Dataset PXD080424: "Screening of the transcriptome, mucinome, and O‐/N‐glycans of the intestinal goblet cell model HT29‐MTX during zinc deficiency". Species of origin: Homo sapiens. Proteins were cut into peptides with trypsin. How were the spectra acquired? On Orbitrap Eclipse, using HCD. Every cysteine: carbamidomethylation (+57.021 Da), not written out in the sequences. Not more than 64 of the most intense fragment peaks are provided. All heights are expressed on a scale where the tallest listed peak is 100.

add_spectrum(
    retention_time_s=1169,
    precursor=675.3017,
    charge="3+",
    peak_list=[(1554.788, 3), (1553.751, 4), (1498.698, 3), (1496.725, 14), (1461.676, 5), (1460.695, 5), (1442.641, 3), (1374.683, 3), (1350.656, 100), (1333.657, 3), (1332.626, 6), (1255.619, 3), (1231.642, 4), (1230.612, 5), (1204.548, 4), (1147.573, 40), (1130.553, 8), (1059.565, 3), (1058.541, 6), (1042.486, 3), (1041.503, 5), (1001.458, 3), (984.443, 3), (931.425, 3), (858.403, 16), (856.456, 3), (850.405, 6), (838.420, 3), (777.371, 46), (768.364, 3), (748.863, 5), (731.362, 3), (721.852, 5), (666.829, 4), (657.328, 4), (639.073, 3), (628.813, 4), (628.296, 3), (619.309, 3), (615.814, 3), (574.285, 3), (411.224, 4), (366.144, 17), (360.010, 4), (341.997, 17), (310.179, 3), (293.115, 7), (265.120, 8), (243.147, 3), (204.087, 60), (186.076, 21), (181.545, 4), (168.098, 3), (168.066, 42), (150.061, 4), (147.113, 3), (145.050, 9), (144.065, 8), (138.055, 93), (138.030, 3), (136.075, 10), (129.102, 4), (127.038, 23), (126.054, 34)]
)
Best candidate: YETTN[Glycan:HexNAc2Hex2Fuc1]KTYK
Confidence: 0.90
Theoretical neutral mass: 2022.8780 Da | Precursor mass error: +2.6 ppm | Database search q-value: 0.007 | From protein: Lysosome-associated membrane glycoprotein 2 (LAMP2, P13473) | Order taken from the database: Y1-E2, T3-K6
Assignments:
y1 147.11
y2 310.18
y3 411.22
b2 293.12
b8 1001.46
y1-H2O 129.10
y7-NH3 838.42
b8-NH3 984.44
a2 265.12
HexNAc fragment 138.06
HexNAc fragment 144.07
HexNAc-2H2O 168.07
HexNAc-H2O 186.08
HexNAc 204.09
HexHexNAc 366.14
Y0++ 574.29
Y1+Fuc++ 748.86
Y2++ 777.37
Y2+Fuc++ 850.41
Y3++ 858.40
Y0 1147.57
Y1 1350.66
Y1+Fuc 1496.73
NK internal 243.15
immonium Y 136.08